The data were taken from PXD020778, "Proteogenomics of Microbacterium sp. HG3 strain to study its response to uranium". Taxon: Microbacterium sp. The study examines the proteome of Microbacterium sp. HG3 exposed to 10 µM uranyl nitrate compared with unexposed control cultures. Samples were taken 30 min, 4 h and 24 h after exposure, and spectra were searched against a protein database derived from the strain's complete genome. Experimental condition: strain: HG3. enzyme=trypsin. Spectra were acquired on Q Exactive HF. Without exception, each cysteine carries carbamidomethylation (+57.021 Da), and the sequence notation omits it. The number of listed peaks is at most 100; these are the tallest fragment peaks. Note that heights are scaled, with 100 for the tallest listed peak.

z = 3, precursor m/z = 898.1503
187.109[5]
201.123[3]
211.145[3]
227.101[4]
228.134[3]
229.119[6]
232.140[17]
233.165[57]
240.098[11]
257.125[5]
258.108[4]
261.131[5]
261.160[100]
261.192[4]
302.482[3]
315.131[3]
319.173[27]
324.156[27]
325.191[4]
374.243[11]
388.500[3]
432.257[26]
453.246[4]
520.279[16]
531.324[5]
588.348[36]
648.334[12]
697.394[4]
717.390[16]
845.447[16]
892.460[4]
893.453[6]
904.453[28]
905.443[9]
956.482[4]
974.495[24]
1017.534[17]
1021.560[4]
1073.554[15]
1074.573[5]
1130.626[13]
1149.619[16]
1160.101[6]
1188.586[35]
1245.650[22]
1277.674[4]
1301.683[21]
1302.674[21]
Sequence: LFIPPEPVQQEIIDVEQEGVLSGR [likely]; else LFIPPEPVQQQIIDVEQEGVLSGR isolated at M+1 [long shot]
Precursor neutral mass: 2691.429 Da
Annotated peaks (best match): {"b2": 261.160, "a2": 233.165, "y6": 588.348, "y11": 1188.586, "y3": 319.173, "int(PPE)": 324.156, "y4": 432.257, "y9": 974.495, "y12": 1301.683, "y2": 232.140, "y7": 717.390, "b10": 1149.619, "int(PPEPV)": 520.279, "y8": 845.447, "y10": 1073.554, "int(PPEPVQ)": 648.334, "int(QE-H2O)": 240.098, "b3": 374.243, "y21²⁺": 1160.101, "int(ID)": 229.119, "int(QQ)": 257.125, "y5": 531.324, "int(PVQQ)": 453.246, "int(PE)": 227.101, "precursor-NH3³⁺": 892.460, "b6": 697.394, "y9-H2O": 956.482, "int(QE)": 258.108, "b9": 1021.560, "int(QEG)": 315.131, "int(VQ)": 228.134, "int(IP)": 211.145, "int(LS)": 201.123}